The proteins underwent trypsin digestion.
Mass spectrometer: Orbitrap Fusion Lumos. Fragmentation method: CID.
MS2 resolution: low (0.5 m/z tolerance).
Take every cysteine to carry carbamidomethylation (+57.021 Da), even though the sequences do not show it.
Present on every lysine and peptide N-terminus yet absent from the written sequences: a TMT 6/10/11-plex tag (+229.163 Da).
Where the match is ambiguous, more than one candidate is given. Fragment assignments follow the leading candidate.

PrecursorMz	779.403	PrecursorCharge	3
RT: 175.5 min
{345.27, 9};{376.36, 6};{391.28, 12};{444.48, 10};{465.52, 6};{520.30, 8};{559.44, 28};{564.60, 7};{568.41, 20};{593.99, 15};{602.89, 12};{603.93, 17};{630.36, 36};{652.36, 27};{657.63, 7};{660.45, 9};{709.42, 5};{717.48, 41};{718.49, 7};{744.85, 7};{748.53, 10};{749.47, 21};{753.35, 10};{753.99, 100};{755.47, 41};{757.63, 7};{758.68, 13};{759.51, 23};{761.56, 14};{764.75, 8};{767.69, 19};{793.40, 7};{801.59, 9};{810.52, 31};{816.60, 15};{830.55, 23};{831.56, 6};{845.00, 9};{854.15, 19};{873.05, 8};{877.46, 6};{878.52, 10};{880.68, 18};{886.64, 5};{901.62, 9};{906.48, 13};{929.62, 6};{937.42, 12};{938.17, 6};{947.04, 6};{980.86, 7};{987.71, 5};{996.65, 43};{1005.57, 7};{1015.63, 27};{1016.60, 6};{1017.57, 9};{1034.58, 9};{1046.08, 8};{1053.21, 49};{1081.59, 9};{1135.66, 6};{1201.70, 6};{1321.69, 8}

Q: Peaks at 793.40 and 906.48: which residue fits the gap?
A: Gap 113.08: leucine or isoleucine (L/I), residue mass 113.08.

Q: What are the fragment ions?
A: {"345.27": "y3", "444.48": "y4", "559.44": "y5", "630.36": "y6", "717.48": "y7", "830.55": "y8", "901.62": "y9", "1015.63": "y10", "1201.70": "y12", "873.05": "y18(2+)", "793.40": "b6", "906.48": "b7", "1034.58": "b8", "1135.66": "b9", "568.41": "b9(2+)", "1321.69": "b11", "753.99": "b13(2+)", "810.52": "b14(2+)", "854.15": "b15(2+)", "947.04": "b17(2+)", "996.65": "b18(2+)", "1053.21": "b19(2+)", "1081.59": "b20(2+)", "1017.57": "b8-17", "602.89": "b10-18(2+)", "709.42": "b12-18(2+)", "744.85": "b13-18(2+)", "801.59": "b14-18(2+)", "880.68": "b16-18(2+)", "938.17": "b17-18(2+)", "987.71": "b18-18(2+)", "878.52": "a7", "831.56": "y8 iso1"}

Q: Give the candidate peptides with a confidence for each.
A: MACGGSIQTSVNALSADVLGR
Est. probability: 99%

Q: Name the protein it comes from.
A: T-complex protein 1 subunit eta (CCT7, Q99832), residues 324 to 344.

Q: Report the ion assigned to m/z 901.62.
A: You are looking at y9 at m/z 901.62, which corresponds to the last 9 residues (ALSADVLGR), charge 1+.

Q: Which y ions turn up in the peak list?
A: y3, y4, y5, y6, y7, y8, y9, y10, y12 and y18.

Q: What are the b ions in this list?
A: b6, b7, b8, b9, b11, b13, b14, b15, b17, b18, b19 and b20.